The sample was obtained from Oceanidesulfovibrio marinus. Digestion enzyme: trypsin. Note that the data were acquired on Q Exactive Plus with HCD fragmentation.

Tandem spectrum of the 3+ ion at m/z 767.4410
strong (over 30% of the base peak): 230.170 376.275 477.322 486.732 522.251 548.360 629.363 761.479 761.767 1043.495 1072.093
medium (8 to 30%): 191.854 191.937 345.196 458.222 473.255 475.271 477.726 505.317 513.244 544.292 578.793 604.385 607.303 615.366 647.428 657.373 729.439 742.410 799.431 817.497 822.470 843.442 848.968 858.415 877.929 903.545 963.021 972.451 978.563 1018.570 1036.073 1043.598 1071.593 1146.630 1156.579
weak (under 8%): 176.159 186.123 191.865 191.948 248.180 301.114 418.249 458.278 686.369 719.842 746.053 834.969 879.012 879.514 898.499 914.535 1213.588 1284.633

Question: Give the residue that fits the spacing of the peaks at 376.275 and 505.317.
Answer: Spacing 129.042 -> glutamate (E), residue mass 129.043.

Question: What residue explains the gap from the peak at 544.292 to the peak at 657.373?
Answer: Delta = 113.081; match: leucine or isoleucine (L/I) (residue mass 113.084).

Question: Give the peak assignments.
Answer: b8 2+ 629.363, whole tag 230.170, y1 376.275, p-NH3 3+ 761.767, y9 2+ 729.439, y7 1043.598, b1 345.196, y3 604.385, y2 505.317, b6 843.442, b11 2+ 799.431, b10 2+ 742.410, y11 2+ 822.470, b12 2+ 848.968, b3 544.292, y5 817.497, b4 657.373, b2 473.255, y14 2+ 978.563, b14 2+ 963.021, y12 2+ iso1 879.514, y13 2+ 914.535, b13 2+ 898.499, y12 2+ 879.012

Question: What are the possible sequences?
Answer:
  [TMT6plex]-DQALGEGK[TMT6plex]PENVVEK[TMT6plex]: firm, 99%

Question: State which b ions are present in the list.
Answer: b1, b2, b3, b4, b6, b8, b10, b11, b12, b13 and b14.

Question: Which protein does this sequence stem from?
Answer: Elongation factor Ts (tsf, A0A6P1ZKE4), residues 231 to 245.